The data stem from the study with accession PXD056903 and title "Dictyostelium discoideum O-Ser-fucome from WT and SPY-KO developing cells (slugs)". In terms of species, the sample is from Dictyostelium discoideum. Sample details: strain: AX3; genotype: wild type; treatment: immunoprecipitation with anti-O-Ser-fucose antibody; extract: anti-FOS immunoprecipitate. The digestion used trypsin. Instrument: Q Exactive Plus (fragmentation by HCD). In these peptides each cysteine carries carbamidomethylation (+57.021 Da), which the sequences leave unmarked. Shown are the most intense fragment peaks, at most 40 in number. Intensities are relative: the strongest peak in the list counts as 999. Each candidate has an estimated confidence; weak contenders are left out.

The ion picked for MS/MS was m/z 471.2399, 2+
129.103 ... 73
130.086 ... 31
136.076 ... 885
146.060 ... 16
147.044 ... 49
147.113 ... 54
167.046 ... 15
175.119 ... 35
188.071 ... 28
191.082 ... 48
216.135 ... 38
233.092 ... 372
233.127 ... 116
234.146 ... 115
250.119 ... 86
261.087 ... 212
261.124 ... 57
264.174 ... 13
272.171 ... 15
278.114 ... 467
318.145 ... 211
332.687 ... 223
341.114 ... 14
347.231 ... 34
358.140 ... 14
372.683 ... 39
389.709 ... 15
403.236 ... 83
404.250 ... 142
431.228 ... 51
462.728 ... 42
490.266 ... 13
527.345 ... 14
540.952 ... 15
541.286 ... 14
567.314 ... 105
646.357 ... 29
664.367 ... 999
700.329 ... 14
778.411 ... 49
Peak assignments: y(1) +K = 147.113; y(2) +S = 234.146; y(3) +L = 347.231; y(4) +G = 404.250; y(5) +Y = 567.314; y(6) +P = 664.367; y(6)++ = 332.687; y(7) +N = 778.411; y(7)++ = 389.709; b(2) +YN = 278.114; y(1)-H2O = 129.103; y(1)-NH3 = 130.086; y(2)-H2O = 216.135; y(6)-H2O = 646.357; b(2)-NH3 = 261.087; b(3)-NH3 = 358.140; a(2) = 250.119; precursor-NH3++ = 462.728; int PY-CO = 233.127; int PY = 261.124; int PYG = 318.145; int PYGL = 431.228; Y immonium = 136.076
Candidate peptides:
1) YNPYGLSK | high, 99%
Mods: none
Chemical formula: C44H64N10O13
Mass error: -0.2 ppm
Intensity explained: 84%
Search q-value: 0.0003
Source protein: Nuclear pore complex protein DDB_G0274915 (DDB_G0274915, Q555D2)
Measured neutral mass: 940.465 Da
Stretches of unproven order: none